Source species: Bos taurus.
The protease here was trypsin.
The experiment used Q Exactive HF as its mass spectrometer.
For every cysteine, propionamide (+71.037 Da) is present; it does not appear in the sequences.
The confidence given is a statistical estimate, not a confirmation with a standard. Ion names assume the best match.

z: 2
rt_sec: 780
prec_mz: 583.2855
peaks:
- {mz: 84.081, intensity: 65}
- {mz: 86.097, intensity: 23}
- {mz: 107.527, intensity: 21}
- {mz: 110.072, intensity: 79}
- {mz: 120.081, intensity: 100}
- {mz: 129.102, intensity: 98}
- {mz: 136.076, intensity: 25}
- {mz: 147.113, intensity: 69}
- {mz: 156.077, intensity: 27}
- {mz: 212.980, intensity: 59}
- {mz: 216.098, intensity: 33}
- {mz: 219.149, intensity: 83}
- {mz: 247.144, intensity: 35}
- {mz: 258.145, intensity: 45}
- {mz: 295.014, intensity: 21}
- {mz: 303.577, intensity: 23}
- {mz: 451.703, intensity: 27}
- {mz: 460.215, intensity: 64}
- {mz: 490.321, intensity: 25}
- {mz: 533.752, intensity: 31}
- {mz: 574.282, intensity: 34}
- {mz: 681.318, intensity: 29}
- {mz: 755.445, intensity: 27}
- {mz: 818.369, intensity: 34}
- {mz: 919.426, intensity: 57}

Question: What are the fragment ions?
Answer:
147.113 → y1 +K
681.318 → y5
818.369 → y6 +H
919.426 → y7 +T
460.215 → y7++
533.752 → y8++ +F
247.144 → b2 +VF
129.102 → y1-H2O
258.145 → y2-NH3
451.703 → y7-NH3++
219.149 → a2
574.282 → prec-H2O++
84.081 → imm. K-NH3
110.072 → imm. H
120.081 → imm. F
136.076 → imm. Y

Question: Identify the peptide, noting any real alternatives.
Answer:
* VFTHNEYQK	99%

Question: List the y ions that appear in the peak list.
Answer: y1, y5, y6, y7 and y8.

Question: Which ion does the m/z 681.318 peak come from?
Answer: Identity of m/z 681.318: y5 - the last 5 residues (NEYQK), charge 1+.